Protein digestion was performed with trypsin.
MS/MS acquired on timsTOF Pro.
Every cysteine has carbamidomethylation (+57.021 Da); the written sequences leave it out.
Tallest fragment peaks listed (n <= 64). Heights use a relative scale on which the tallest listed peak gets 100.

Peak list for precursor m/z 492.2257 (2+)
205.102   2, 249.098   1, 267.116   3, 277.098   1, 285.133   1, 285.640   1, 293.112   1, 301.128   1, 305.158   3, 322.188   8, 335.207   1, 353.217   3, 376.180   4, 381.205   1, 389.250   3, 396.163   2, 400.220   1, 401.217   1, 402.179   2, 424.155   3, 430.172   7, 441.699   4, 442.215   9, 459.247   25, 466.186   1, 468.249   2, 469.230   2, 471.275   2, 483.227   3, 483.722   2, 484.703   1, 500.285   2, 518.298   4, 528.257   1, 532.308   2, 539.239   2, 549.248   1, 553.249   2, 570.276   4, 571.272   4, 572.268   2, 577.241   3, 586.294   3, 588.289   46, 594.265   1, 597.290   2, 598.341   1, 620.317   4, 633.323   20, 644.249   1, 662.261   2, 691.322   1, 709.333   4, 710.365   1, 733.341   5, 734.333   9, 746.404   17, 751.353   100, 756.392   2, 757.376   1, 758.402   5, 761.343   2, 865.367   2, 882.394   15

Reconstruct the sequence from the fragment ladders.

For precursor m/z 492.2257 and charge 2+: neutral mass 982.437 Da.

Reading from the C-terminal end, the y series starts at water plus a proton (19.018):
y2 322.188: +303.170 = a gap that may be F + R (this step gives no order)
y3 459.247: +137.059 = H
y4 588.289: +129.042 = E
y5 751.353: +163.064 = Y
y6 882.394: +131.041 = M
From the end of the y ladder to the whole peptide (MH+): 101.05 = T

b ladder, read from the N-terminal end, beginning with a proton (1.007):
b(n) 396.163: +395.156 = a gap, not read here
b(n) 662.261: +266.098 = a gap that may be E + H (this step gives no order)
From the last b ion to the whole peptide (MH+ - H2O): 303.17 = a gap that may be F + R (this step gives no order)

Together the steps give TMYEH[303.170], with each open stretch written as its mass.

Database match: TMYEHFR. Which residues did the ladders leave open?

- FR: calculated 303.170, observed 303.170
Calculated mass 982.433 Da; observed 982.437 Da.

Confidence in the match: very high
Peak labels:
* 751.353 = y5+
* 588.289 = y4+
* 459.247 = y3+
* 882.394 = y6+
* 734.333 = y5-NH3+
* 322.188 = y2+
* 430.172 = YEH internal
* 733.341 = y5-H2O+
* 376.180 = y5++
* 441.699 = y6++
* 570.276 = y4-H2O+
* 305.158 = y2-NH3+
* 577.241 = YEHF internal
* 424.155 = MYE internal
* 396.163 = b3+
* 865.367 = y6-NH3+
* 662.261 = b5+
* 205.102 = a2+
* 285.133 = HF internal
* 644.249 = b5-H2O+
* 293.112 = YE internal
* 285.640 = y4-H2O++